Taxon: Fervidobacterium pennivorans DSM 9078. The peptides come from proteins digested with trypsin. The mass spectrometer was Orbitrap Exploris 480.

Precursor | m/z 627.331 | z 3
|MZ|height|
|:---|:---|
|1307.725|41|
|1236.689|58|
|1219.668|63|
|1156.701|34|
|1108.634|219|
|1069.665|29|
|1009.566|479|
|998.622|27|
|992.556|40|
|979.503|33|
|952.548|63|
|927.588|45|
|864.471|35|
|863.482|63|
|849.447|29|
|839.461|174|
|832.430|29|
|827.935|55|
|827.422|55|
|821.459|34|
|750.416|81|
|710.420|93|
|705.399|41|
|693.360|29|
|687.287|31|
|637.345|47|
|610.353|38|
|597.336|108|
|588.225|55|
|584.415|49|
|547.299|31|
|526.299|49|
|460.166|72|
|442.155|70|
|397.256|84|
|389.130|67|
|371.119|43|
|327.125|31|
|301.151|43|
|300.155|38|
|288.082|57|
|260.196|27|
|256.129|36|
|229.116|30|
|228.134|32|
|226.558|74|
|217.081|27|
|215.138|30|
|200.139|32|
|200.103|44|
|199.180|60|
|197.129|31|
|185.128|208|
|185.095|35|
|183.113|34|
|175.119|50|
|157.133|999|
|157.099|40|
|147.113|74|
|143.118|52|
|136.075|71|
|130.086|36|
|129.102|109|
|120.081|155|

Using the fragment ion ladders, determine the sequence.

The 3+ precursor at m/z 627.331 corresponds to a neutral mass of 1878.971 Da.

Take water plus a proton (19.018) as the start and read the y series from the C-terminus:
y1 147.113: +128.095 = K
y2 260.196: +113.083 = L/I
y3 397.256: +137.060 = H
y4 526.299: +129.043 = E
y5 597.336: +71.037 = A
y6 710.420: +113.084 = L/I
y7 839.461: +129.041 = E
y8 952.548: +113.087 = L/I
y9 1009.566: +57.018 = G
y10 1108.634: +99.068 = V
y11 1236.689: +128.055 = Q
y12 1307.725: +71.036 = A
Final y -> MH+: 572.25 = residues left unassigned

Series: b; read from: N-terminus; start: a proton (1.007):
b2 185.128: +184.121 = a gap that fits A + L/I (order open)
b3 300.155: +115.027 = D

From b 300.155, y 1307.725 and the neutral mass: 273.11 = a gap that fits C(+57.02) + L/I, or S + W (order open)

Reading, N- to C-terminus: <gap 184.121>D<gap 273.11>AQVGLELAEHLK (unresolved stretches are given as masses). L = Leu or Ile.

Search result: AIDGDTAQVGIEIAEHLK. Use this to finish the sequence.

Gap 184.121 -> AI (184.121)
Gap 273.11 -> GDT (273.096)
Its calculated mass is 1878.969 Da, and the precursor gives 1878.971.

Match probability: 99%
Assigned peaks: y1-H2O (129.10) | y1-NH3 (130.09) | y1 (147.11) | a2 (157.13) | b2 (185.13) | int. AQ (200.10) | int. QV-CO (200.14) | int. DT (217.08) | int. QV (228.13) | int. ID (229.12) | y2 (260.20) | int. DGD (288.08) | b3 (300.16) | int. TAQ (301.15) | int. DGDT (389.13) | y3 (397.26) | y4 (526.30) | y5 (597.34) | y6 (710.42) | y7-H2O (821.46) | y7 (839.46) | y8 (952.55) | y9 (1009.57) | y10 (1108.63) | y11-NH3 (1219.67) | y11 (1236.69) | y12 (1307.73)